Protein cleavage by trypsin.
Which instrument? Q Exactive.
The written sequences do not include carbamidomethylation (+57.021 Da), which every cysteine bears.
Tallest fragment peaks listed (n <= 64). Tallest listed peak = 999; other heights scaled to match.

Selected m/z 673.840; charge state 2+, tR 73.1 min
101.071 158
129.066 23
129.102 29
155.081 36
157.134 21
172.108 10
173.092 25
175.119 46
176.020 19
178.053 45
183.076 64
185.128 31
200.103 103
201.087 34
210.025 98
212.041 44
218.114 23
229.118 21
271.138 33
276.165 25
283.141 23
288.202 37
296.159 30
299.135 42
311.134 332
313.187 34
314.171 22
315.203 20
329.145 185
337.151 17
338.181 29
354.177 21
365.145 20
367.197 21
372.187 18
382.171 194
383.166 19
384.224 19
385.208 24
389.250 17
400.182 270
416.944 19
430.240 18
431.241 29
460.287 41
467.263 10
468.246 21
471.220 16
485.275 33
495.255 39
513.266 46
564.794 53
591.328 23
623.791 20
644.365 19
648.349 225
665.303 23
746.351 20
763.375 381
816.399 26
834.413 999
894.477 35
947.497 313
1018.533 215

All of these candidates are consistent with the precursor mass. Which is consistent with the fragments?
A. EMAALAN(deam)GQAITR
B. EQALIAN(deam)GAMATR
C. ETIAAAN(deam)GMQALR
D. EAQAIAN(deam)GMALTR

Choice D (EAQAIAN(deam)GMALTR). Series b and y, matched ions: 4 for A, 4 for B, 3 for C and 14 for D.

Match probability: 99%
Marked peaks:
175.119	y1
276.165	y2
389.250	y3
460.287	y4
591.328	y5
648.349	y6
763.375	y7
834.413	y8
947.497	y9
1018.533	y10
201.087	b2
329.145	b3
400.182	b4
513.266	b5
746.351	y7-NH3
816.399	y8-H2O
564.794	y11-H2O++
183.076	b2-H2O
311.134	b3-H2O
382.171	b4-H2O
495.255	b5-H2O
173.092	a2
372.187	a4
157.134	int(AI-CO)
172.108	int(AQ-CO)
185.128	int(AI)
200.103	int(AQ)
271.138	int(AQA)
313.187	int(QAI)
384.224	int(AQAI)
101.071	Q immonium